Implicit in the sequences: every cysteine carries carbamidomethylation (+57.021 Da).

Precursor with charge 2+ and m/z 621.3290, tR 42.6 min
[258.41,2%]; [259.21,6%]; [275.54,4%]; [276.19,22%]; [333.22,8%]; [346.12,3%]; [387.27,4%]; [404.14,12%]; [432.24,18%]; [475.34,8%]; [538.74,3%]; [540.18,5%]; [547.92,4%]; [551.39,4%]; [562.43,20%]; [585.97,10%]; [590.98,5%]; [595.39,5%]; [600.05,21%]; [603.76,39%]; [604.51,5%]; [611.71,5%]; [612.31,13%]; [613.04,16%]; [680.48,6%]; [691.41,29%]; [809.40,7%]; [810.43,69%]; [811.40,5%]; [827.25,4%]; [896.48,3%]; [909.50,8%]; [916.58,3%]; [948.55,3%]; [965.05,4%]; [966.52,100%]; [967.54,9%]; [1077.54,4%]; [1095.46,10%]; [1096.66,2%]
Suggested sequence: FQGVLESEAQK(+6) - moderate
Fragment assignments:
ion	m/z
b2-NH3	259.21
b2	276.19
b3	333.22
a4	404.14
b4	432.24
y10 2+	547.92
precursor-H2O 2+	612.31
y7	810.43
y7 isotope	811.40
y8	909.50
y9-H2O	948.55
y9	966.52
y9 isotope	967.54
y10-NH3	1077.54

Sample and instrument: Origin (species): Saccharomyces cerevisiae. Conditions of this sample: run type: fraction series; material: mother cells; time: one synchronized cell cycle from virgin G1 cells; fraction: 4. The protein sample was treated with trypsin for digestion. Instrument for these spectra: LTQ Orbitrap. MS2 resolution: low (0.5 m/z tolerance).